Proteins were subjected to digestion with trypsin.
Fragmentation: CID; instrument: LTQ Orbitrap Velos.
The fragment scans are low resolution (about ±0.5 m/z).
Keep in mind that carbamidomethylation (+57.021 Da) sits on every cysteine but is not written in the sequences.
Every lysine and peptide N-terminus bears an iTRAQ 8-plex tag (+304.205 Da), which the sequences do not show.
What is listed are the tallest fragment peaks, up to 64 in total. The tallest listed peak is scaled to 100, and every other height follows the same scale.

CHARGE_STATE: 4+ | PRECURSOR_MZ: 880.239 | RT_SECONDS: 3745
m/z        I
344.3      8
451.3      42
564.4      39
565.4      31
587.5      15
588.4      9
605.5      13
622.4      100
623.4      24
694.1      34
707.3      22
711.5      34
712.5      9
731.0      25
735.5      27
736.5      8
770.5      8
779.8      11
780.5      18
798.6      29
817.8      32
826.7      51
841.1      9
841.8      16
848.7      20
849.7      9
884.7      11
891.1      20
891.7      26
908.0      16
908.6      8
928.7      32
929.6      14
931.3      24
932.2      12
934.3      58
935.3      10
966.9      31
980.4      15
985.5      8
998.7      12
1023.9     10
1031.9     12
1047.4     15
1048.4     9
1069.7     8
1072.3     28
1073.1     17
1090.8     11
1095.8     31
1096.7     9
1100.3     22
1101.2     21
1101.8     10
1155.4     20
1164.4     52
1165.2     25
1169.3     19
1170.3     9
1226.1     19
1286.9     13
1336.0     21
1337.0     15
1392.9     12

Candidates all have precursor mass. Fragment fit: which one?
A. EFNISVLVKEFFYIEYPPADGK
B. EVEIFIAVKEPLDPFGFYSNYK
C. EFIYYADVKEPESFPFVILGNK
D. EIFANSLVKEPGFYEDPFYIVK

Selected: C, EFIYYADVKEPESFPFVILGNK. The number of matched b and y ions is 7 for A, 2 for B, 13 for C and 7 for D.

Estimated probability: 0.99
What each peak is:
y1: 451.3
y3: 622.4
y4: 735.5
y5: 848.7
y12++: 826.7
y13++: 891.1
b10++: 934.3
b12++: 1047.4
b13++: 1090.8
b14++: 1164.4
b17++: 1336.0
y3 isotope: 623.4
y4 isotope: 736.5
y5 isotope: 849.7